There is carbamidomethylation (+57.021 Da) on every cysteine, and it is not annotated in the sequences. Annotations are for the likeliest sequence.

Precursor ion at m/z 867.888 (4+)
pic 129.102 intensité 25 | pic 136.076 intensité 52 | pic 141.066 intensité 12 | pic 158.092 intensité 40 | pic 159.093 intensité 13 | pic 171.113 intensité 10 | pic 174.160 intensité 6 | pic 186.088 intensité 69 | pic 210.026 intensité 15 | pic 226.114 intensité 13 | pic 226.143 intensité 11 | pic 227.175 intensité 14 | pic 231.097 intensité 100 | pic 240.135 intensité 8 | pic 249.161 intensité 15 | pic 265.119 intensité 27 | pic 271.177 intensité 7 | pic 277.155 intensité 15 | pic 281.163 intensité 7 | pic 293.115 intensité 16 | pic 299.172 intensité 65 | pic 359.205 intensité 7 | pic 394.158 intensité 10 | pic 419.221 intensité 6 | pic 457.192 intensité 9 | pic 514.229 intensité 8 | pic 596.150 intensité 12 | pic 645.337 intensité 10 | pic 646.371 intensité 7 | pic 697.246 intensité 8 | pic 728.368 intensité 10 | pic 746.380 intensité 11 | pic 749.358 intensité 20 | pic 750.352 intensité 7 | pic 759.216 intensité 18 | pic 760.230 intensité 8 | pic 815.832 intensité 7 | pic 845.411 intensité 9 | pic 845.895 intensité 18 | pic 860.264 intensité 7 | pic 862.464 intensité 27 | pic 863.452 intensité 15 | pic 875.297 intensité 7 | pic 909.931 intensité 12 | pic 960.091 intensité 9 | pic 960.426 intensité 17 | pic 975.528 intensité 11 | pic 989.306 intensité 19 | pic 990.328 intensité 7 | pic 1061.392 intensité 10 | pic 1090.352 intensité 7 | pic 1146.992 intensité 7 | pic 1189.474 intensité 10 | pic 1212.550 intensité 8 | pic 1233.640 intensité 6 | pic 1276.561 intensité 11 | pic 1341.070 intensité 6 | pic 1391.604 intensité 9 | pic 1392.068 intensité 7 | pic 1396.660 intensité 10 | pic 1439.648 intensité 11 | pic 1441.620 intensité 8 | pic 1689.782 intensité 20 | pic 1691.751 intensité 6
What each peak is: 646.371 (y5); 862.464 (y7 +SE); 975.528 (y8 +I); 1689.782 (y14); 1146.992 (y18++); 1439.648 (y23++); 960.091 (y23+++); 186.088 (b2 +NA); 299.172 (b3 +I); 129.102 (y1-H2O); 845.411 (y7-NH3); 281.163 (b3-H2O); 158.092 (a2); 271.177 (a3); 457.192 (int(EPTE)); 136.076 (Y immonium); 159.093 (W immonium); 960.426 (y23+++ iso1)
Best match: NAIYEPTEEECEWKPDEEDEISEELKEK (90%)
PTMs: only the fixed ones
Formula: C148H222N34O60S
Calculated monoisotopic mass: 3467.5086 Da
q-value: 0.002
Organism: Homo sapiens
Observed mass: 3467.523 Da

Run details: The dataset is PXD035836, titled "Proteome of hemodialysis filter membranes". Species of origin: Homo sapiens. Proteins adsorbed to used hemodialysis filter membranes from end-stage renal disease patients were eluted with a chaotropic buffer and characterised by shotgun proteomics to define a core membrane-bound proteome. The design covers inter-patient variability (one dialyzer per patient, helixone versus standard polysulfone membranes) and intra-patient stability (four dialyzers of one patient over 10 days). The sample: material: hemodialysis membrane eluate; clinical group: end stage renal disease; treatment: hemodialysis; extract: chaotropic buffer elution; time: day 5; method: Orbitrap Exploris 480 with FAIMS. The protease here was trypsin. For these spectra the fragmentation method was HCD.